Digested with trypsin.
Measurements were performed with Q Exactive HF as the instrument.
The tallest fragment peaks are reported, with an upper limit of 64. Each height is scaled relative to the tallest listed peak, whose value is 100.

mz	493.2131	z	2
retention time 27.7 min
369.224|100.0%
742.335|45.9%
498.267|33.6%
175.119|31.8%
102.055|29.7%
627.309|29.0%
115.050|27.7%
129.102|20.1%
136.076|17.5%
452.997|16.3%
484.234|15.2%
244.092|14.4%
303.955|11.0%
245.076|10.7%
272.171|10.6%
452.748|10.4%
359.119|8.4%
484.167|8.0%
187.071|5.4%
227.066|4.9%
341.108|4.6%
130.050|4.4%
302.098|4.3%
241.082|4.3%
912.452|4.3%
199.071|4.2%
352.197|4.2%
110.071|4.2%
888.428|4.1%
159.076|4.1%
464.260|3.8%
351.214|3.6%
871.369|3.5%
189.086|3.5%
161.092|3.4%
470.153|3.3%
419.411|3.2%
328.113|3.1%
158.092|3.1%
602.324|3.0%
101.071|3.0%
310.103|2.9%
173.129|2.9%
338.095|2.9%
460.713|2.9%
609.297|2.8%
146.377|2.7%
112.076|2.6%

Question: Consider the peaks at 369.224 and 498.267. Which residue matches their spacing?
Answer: The step is 129.043; glutamate (E) has residue mass 129.043 and matches it.

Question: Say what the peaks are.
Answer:
y1	175.119
y2	272.171
y3	369.224
y4	498.267
y5	627.309
y6	742.335
b2	115.050
b3	244.092
b4	359.119
y1-NH3	158.092
y3-H2O	351.214
y3-NH3	352.197
y5-H2O	609.297
b4-H2O	341.108
b5-H2O	470.153
GE-CO internal	159.076
GE internal	187.071
ED-H2O internal	227.066
ED internal	245.076
GED internal	302.098
E immonium	102.055

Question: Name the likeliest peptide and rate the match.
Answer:
* GGEDEEPPR: 0.99

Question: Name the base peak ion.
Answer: m/z 369.224 is identified as y3, representing the last 3 residues (PPR), charge 1+.